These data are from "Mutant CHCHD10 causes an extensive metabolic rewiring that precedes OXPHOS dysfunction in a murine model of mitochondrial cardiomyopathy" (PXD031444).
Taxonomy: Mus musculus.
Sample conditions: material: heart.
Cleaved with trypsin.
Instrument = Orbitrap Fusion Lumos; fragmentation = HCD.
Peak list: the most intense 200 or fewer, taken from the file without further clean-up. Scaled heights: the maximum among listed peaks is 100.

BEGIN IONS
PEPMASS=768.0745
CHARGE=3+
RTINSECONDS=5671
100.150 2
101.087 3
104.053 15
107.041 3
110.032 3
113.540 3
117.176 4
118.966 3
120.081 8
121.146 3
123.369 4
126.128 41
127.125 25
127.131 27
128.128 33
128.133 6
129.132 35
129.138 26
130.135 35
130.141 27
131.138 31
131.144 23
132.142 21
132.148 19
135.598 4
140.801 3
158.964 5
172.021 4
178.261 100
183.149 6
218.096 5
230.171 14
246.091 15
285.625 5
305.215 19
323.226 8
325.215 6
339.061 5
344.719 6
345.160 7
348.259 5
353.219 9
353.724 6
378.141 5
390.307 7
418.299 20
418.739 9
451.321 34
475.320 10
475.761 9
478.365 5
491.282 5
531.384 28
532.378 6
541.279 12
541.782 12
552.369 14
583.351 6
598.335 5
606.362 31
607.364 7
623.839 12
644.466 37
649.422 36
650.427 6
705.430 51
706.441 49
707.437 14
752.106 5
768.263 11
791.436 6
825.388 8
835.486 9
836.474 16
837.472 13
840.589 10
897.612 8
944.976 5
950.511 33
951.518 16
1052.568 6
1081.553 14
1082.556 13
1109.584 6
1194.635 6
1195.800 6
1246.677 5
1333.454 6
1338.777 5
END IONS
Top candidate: [+304.2071]-GLMVMNMISDAEGPTK[+304.2071]
Posterior probability: 0.98
PTMs: a TMTpro tag on the N-terminus and a TMTpro tag on K16; Share of listed intensity explained: 56%; Bonds covered: 11 of 15; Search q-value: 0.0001; Species: Mus musculus; Neutral mass: 2301.202 Da; Order not shown by the fragments: G1-L2, S9-A11, E12-G13
Assignments:
ion	m/z
y1	451.321
y2	552.369
y3	649.422
y3++	325.215
y5	835.486
b2	475.320
b3	606.362
b4	705.430
b5	836.474
b6	950.511
b7	1081.553
b8	1194.635
y4-H2O++	344.719
internal-VMN	345.160
immonium M	104.053
intact tag	305.215
reporter ion	126.128
reporter ion	127.125
reporter ion	127.131
reporter ion	128.128
reporter ion	128.133
reporter ion	129.132
reporter ion	129.138
reporter ion	130.135
reporter ion	130.141
reporter ion	131.138
reporter ion	131.144
reporter ion	132.142
reporter ion	132.148
b3 M+1	607.364
y3 M+1	650.427
b5 M+1	837.472
b6 M+1	951.518
b7 M+1	1082.556